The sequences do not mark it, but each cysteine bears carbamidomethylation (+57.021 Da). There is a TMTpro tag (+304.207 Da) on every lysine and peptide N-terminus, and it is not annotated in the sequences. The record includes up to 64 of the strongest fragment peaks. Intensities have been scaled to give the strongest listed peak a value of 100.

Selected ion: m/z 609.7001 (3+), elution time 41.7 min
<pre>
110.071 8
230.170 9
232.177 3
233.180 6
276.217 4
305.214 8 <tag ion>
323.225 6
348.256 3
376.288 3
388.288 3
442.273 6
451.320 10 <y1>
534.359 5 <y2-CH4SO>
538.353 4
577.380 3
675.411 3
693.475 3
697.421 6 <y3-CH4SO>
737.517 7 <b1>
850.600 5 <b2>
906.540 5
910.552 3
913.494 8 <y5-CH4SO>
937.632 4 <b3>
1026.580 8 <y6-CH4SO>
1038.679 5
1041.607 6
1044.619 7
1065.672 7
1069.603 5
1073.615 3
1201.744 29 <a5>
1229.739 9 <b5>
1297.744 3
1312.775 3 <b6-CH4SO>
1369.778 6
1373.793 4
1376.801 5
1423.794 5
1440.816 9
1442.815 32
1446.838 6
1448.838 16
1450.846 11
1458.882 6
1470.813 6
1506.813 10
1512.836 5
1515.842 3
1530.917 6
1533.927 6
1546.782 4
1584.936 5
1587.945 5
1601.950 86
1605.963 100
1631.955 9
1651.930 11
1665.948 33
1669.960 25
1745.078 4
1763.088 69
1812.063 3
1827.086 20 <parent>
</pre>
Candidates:
- KLSEYM[Oxidation]K 0.90
Modified residues: oxidation on M6
Bonds covered: 5 of 6
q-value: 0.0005
From protein: Protein RUFY3 (Rufy3, Q5FVJ0)
Neutral mass: 1826.078 Da
Residues the ladder does not order: E4-Y5

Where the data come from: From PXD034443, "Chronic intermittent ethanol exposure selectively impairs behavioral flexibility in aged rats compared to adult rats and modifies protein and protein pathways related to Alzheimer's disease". The biological material was derived from Rattus norvegicus. Sample conditions: material: hippocampus; time: aged (70 weeks old at start); tmt mix: ethanol gavage and water gavage rats; fraction: 5. Proteolysis: trypsin. Mass spectrometer used: Q Exactive HF.